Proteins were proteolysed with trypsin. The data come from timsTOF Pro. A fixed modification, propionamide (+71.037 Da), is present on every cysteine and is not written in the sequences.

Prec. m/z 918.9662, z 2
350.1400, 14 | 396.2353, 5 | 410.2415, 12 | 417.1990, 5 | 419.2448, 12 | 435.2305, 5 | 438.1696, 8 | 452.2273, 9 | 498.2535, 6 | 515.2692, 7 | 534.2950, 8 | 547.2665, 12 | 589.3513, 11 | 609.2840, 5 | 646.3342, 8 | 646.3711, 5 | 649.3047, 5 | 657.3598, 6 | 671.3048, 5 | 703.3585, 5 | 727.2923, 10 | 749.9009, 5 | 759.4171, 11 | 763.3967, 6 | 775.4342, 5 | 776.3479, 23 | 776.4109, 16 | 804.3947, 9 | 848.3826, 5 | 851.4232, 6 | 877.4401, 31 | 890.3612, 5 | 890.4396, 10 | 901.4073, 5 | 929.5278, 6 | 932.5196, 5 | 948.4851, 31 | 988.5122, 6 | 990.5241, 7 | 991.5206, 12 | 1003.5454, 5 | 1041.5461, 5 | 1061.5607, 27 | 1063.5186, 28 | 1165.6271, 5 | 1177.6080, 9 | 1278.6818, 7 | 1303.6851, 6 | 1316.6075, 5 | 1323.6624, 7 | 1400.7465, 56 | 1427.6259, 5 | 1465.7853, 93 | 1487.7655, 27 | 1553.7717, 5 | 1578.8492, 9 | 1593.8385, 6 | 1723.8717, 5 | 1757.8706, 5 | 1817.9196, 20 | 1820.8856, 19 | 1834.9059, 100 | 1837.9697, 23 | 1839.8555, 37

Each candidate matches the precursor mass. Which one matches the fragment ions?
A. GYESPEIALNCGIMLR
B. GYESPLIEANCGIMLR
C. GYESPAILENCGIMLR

Choice A, GYESPEIALNCGIMLR. A count of matched b and y ions gives 12 for A, 10 for B and 9 for C.

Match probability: 0.99
Fragment assignments:
350.14  b3
419.24  y3
589.35  y5
763.40  y6
776.35  b7
877.44  y7
890.44  y15++
990.52  y8
1061.56  y9
1303.69  y11
1400.75  y12
1487.77  y13
Probable second peptide in the scan: LQCVFLDPASAGIGYGR (2+, m/z 919.48): y4 452.23, b4 515.27, y10 948.49, y11 1063.52